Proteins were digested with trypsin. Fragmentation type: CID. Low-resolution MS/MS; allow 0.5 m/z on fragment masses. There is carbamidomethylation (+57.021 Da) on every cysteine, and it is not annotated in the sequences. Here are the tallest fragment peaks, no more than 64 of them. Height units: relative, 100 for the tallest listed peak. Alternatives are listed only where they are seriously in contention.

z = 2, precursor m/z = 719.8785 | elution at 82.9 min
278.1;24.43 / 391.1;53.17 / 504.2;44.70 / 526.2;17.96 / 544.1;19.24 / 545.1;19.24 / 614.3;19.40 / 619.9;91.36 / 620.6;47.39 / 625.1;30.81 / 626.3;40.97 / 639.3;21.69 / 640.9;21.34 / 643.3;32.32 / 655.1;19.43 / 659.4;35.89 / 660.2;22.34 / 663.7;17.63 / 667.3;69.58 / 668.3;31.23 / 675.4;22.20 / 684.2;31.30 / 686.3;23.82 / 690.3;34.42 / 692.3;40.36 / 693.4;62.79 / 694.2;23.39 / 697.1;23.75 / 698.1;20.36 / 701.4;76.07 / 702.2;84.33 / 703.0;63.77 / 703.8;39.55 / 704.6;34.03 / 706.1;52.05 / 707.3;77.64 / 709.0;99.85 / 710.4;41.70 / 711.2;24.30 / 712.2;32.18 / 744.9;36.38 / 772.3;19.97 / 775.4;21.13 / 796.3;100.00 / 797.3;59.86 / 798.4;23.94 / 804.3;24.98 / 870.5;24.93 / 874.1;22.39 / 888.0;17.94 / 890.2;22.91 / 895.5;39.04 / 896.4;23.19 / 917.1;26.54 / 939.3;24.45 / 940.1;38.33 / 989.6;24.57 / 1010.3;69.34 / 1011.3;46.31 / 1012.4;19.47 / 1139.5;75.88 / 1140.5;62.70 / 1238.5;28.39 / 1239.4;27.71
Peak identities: 278.1 is y_2 | 391.1 is y_3 | 504.2 is y_4 | 667.3 is y_5 | 796.3 is y_6 | 895.5 is y_7 | 1010.3 is y_8 | 1139.5 is y_9 | 1238.5 is y_10 | 619.9 is y_10^2 | 663.7 is y_11^2 | 544.1 is b_5 | 643.3 is b_6 | 772.3 is b_7 | 526.2 is b_5-H2O | 668.3 is y_5 M+1 | 797.3 is y_6 M+1 | 896.4 is y_7 M+1 | 1011.3 is y_8 M+1 | 1140.5 is y_9 M+1 | 1239.4 is y_10 M+1
Possible peptides:
- LSVEDVEYLLMK (prob. 0.99)
Chemical formula: C65H107N13O21S; Calculated mass: 1437.7425 Da; Explained intensity: 39%; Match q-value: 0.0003; Order not fixed by the main ion series: M11-K12